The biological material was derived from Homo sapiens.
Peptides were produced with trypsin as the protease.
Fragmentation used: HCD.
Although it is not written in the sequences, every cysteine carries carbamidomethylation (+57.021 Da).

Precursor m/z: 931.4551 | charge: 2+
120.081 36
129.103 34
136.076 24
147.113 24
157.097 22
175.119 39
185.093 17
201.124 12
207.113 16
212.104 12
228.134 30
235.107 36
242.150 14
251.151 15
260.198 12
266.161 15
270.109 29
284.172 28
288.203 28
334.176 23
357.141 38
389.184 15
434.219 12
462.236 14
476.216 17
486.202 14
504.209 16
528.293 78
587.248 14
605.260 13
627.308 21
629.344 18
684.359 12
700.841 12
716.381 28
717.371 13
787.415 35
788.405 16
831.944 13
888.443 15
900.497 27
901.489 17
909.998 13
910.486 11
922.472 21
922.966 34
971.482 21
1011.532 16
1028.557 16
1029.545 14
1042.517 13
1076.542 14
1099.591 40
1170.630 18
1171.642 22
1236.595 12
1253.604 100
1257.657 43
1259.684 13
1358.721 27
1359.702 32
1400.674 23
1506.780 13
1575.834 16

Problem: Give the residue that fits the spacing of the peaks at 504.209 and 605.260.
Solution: That is a gap of 101.051, so it matches threonine (T) (residue mass 101.048).

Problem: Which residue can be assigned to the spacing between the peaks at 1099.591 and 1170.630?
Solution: The gap equals 71.039 and corresponds to alanine (A), which has a residue mass of 71.037.

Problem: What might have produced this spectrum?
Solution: SPGDFTSAAQLASTPFHK
Estimated confidence: firm

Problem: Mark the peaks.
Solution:
m/z 120.081: imm F
m/z 129.103: y1-H2O
m/z 147.113: y1
m/z 157.097: a2
m/z 185.093: b2
m/z 266.161: y2-H2O
m/z 270.109: int. PGD
m/z 284.172: y2
m/z 357.141: b4
m/z 476.216: a5
m/z 486.202: b5-H2O
m/z 504.209: b5
m/z 528.293: y4
m/z 587.248: b6-H2O
m/z 605.260: b6
m/z 629.344: y5
m/z 716.381: y6
m/z 787.415: y7
m/z 900.497: y8
m/z 1011.532: y9-NH3
m/z 1028.557: y9
m/z 1099.591: y10
m/z 1170.630: y11
m/z 1171.642: y11 iso1
m/z 1257.657: y12
m/z 1358.721: y13

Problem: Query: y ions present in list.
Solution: y1, y2, y4, y5, y6, y7, y8, y9, y10, y11, y12 and y13.

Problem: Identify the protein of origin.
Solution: Mitotic checkpoint serine/threonine-protein kinase BUB1 (BUB1, O43683), residues 596 to 613.